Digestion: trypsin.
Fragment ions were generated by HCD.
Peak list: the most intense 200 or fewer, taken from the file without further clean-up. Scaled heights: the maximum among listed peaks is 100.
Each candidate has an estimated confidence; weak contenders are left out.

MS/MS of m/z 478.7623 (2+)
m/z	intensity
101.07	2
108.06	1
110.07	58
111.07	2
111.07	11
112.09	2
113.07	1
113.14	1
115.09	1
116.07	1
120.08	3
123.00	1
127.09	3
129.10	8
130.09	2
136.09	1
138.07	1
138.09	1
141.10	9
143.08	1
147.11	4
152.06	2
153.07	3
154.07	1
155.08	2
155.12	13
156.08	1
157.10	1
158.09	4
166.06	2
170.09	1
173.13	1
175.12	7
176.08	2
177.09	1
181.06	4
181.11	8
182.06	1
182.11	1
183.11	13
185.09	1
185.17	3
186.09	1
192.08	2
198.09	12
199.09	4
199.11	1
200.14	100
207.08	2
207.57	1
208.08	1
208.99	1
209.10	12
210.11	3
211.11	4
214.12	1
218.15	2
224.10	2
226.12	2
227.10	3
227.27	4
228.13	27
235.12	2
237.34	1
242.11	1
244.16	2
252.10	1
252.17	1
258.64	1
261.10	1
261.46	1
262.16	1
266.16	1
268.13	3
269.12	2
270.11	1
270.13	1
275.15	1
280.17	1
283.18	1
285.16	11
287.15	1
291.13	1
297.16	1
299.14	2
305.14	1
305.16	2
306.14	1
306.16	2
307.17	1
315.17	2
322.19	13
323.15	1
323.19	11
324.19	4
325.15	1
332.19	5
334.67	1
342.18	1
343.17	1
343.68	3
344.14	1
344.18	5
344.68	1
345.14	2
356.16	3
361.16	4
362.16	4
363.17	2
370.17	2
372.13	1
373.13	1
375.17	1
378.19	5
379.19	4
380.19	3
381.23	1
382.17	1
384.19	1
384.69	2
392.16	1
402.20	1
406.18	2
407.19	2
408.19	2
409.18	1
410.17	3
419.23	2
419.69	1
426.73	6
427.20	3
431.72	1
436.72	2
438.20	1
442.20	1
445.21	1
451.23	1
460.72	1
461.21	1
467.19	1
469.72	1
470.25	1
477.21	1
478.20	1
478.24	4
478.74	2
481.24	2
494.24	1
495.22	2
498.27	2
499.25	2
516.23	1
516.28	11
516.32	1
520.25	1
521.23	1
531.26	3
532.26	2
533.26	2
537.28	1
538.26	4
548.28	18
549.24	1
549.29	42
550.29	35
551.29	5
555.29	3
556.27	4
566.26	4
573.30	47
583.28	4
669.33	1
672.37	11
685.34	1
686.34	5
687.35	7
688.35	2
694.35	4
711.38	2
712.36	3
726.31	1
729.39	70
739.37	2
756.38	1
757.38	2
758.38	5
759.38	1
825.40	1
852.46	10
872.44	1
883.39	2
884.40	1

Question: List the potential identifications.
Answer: NIGVGPSNAK
Match probability: 0.99

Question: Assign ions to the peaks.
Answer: 127.09 is int(GP-CO); 129.10 is y1-H2O; 130.09 is y1-NH3; 147.11 is y1; 155.08 is int(GP); 157.10 is int(GV); 158.09 is int(NA-CO); 185.09 is int(PS); 186.09 is int(NA); 200.14 is a2; 211.11 is b2-NH3; 214.12 is int(GVG); 218.15 is y2; 224.10 is int(GPS-H2O); 228.13 is b2; 242.11 is int(GPS); 258.64 is y5++; 268.13 is b3-NH3; 285.16 is b3; 287.15 is y6++; 299.14 is int(PSN); 315.17 is y3-NH3; 332.19 is y3; 356.16 is int(GPSN); 370.17 is int(PSNA); 402.20 is y4-NH3; 419.23 is y4; 470.25 is precursor-NH3++; 498.27 is y5-H2O; 499.25 is y5-NH3; 516.28 is y5; 555.29 is y6-H2O; 556.27 is y6-NH3; 573.30 is y6; 672.37 is y7; 711.38 is y8-H2O; 712.36 is y8-NH3; 729.39 is y8; 739.37 is b8

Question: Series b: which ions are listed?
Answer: b2, b3 and b8.